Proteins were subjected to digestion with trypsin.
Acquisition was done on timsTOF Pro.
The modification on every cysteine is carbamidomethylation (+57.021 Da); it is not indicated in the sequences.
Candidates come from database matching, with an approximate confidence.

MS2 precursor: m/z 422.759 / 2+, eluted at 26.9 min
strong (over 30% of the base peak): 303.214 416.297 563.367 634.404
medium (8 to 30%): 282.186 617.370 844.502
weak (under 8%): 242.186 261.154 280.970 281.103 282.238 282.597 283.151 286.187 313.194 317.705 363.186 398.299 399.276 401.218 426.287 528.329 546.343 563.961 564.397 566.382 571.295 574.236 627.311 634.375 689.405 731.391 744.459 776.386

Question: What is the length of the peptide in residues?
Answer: The peptide is 7 residues long.

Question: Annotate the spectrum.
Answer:
634.40,b_6-64
416.30,y_3
303.21,y_2
282.19,b_3
844.50,p
286.19,y_2-17
399.28,y_3-17
634.38,y_5

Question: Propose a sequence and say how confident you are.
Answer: LPAM[+15.9949]LRK (probable)

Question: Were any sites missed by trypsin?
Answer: Missed cleavage count: 1; located after R6.